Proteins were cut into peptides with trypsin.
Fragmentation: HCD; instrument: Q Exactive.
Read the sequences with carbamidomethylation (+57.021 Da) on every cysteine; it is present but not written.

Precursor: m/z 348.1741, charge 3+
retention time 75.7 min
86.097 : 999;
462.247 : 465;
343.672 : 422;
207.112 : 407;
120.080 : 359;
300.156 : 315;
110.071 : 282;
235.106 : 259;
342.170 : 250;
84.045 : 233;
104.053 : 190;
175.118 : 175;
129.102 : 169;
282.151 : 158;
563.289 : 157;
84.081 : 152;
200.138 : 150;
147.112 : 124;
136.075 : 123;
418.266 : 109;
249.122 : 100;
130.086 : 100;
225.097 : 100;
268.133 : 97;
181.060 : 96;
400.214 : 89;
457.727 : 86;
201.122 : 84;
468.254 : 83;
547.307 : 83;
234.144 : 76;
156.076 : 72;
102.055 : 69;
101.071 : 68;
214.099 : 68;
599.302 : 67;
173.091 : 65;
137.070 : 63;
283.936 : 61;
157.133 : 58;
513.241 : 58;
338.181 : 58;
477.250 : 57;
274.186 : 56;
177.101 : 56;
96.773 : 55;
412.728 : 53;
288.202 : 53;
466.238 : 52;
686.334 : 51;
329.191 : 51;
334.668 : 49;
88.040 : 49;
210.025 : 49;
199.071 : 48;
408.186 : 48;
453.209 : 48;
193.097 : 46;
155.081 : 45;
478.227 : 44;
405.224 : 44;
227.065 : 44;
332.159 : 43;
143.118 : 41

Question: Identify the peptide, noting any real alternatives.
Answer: QDLSHGMVR (0.99)

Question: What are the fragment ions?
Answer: y(1) at 175.118 | y(2) at 274.186 | y(3) at 405.224 | y(4) at 462.247 | y(5) at 599.302 | y(5)++ at 300.156 | y(6) at 686.334 | y(6)++ at 343.672 | y(7)++ at 400.214 | y(8)++ at 457.727 | y(6)-H2O++ at 334.668 | b(2)-NH3 at 227.065 | a(1) at 101.071 | parent-H2O+++ at 342.170 | internal LS at 201.122 | internal SH at 225.097 | internal LSH at 338.181 | internal DLSH at 453.209 | Q-NH3 immonium at 84.045 | L/I immonium at 86.097 | D immonium at 88.040 | M immonium at 104.053 | H immonium at 110.071